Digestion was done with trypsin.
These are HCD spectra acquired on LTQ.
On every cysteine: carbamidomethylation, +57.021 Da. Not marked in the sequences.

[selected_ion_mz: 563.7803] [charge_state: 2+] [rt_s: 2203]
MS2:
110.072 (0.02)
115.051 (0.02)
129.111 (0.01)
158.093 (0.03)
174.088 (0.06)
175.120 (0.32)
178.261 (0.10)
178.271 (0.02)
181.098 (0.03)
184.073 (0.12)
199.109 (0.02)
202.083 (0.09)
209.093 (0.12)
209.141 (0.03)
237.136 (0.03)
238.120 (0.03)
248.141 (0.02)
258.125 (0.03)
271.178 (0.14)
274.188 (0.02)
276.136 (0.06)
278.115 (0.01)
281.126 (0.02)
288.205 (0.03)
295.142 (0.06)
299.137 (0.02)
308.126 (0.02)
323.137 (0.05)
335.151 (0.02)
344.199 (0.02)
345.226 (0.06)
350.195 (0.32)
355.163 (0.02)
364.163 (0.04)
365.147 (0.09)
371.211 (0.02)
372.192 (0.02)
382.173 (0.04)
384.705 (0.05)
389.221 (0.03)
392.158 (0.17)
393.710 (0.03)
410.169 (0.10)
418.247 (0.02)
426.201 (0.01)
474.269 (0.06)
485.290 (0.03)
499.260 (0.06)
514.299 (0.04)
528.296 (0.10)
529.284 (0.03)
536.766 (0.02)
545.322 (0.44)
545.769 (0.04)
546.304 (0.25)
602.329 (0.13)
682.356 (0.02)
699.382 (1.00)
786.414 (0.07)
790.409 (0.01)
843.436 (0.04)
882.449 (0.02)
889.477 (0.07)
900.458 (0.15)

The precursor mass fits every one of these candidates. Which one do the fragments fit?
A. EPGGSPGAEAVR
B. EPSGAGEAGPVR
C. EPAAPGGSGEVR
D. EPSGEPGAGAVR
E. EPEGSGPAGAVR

(A)

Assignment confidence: 99%
Peak labels: 115.051 int. GG, 158.093 y1-NH3, 175.120 y1, 184.073 int. GGS-H2O, 199.109 a2, 202.083 int. GGS, 209.093 b2-H2O, 274.188 y2, 299.137 int. PGGS, 323.137 b4-H2O, 345.226 y3, 350.195 y7²⁺, 355.163 int. PGAE, 384.705 y8-H2O²⁺, 393.710 y8²⁺, 410.169 b5-H2O, 426.201 int. PGAEA, 474.269 y4, 499.260 y11²⁺, 602.329 y6, 682.356 y7-NH3, 699.382 y7, 786.414 y8, 843.436 y9, 882.449 y10-H2O, 900.458 y10